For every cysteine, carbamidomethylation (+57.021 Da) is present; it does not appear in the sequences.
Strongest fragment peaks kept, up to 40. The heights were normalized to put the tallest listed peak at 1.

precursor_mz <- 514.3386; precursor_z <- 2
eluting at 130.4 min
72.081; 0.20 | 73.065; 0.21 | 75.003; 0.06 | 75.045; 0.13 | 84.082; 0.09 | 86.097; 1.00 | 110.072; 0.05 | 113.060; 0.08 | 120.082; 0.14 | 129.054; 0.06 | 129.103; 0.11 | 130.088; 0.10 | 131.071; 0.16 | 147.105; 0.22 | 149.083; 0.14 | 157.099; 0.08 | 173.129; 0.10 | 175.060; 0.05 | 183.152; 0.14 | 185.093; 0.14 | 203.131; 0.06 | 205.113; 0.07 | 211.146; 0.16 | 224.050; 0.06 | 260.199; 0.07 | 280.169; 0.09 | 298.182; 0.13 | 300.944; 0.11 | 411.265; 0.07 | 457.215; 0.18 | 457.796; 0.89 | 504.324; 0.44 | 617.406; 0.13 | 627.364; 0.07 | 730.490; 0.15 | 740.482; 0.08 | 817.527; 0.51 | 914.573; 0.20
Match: IPSLLPFLK
Posterior probability: 0.70
Runners-up: LPSLIPFIK 0.25
Neutral mass: 1026.663 Da
Annotated peaks (best match): 84.082 is imm K-NH3, 86.097 is imm L/I, 120.082 is imm F, 129.103 is y1-H2O, 130.088 is y1-NH3, 157.099 is int PS-CO, 183.152 is a2, 185.093 is int PS, 211.146 is b2, 260.199 is y2, 280.169 is b3-H2O, 298.182 is b3, 411.265 is b4, 457.796 is y8++, 504.324 is y4, 617.406 is y5, 730.490 is y6, 817.527 is y7, 914.573 is y8

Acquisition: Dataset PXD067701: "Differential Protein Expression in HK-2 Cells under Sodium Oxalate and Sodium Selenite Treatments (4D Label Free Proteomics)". Material from Homo sapiens was analysed. Recorded for this sample: strain: HK-2; material: cells. The protease used was trypsin. These are HCD spectra acquired on Q Exactive.